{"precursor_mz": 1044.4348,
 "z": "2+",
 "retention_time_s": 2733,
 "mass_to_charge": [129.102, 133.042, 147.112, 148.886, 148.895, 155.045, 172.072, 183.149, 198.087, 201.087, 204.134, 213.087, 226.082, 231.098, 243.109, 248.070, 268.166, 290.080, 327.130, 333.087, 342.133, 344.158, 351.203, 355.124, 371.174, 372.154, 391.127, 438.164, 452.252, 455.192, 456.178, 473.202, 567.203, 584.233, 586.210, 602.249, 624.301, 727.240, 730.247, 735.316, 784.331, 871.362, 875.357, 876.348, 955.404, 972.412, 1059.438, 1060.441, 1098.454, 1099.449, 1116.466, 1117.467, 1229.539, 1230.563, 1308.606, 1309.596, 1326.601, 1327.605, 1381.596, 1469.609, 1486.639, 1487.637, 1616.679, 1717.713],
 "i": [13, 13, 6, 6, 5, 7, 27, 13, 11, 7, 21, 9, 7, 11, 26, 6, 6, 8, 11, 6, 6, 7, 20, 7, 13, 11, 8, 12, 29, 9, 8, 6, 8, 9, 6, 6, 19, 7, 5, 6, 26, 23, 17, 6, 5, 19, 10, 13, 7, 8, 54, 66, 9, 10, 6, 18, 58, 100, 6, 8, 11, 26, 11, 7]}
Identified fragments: 129.102: y1-H2O+, 133.042: immonium C(cam), 147.112: y1+, 155.045: b2-NH3+, 172.072: b2+, 201.087: internal AE, 204.134: y2+, 213.087: internal ET-H2O, 226.082: b3-NH3+, 231.098: internal ET, 243.109: b3+, 248.070: internal SC(cam), 268.166: internal PIG, 290.080: internal EC(cam), 333.087: internal C(cam)GD, 344.158: a4+, 351.203: y3+, 355.124: b4-NH3+, 371.174: internal C(cam)PI, 372.154: b4+, 391.127: internal TEC(cam), 452.252: y4+, 455.192: b5-H2O+, 456.178: b5-NH3+, 473.202: b5+, 584.233: b6-H2O+, 602.249: b6+, 624.301: y6+, 735.316: y14-NH3++, 784.331: y7+, 871.362: y8+, 972.412: b9+, 1059.438: y10+, 1060.441: y10+ 13C, 1098.454: b11-H2O+, 1099.449: b11-NH3+, 1116.466: b11+, 1117.467: b11+ 13C, 1229.539: y12+, 1308.606: y13-H2O+, 1326.601: y13+, 1469.609: y14-NH3+, 1486.639: y14+
ID: GNAETEC(cam)PIGSTSC(cam)GDTFGK
Estimated probability: 99%
Modified residues: carbamidomethylation on C7 and carbamidomethylation on C14
Elemental formula: C83H130N24O35S2
Protein: Cysteine repeat modular protein B (TGRH88_015880, A0A7J6KC99)
Position in protein: 1455-1474
Protein's organism: Toxoplasma gondii

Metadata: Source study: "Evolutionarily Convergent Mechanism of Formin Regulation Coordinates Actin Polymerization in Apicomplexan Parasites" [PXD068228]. The sample material stems from Toxoplasma gondii ME49. Sample details: strain: ME49; extract: in-gel tryptic digest. enzyme=trypsin. The peptides were measured on Orbitrap Eclipse.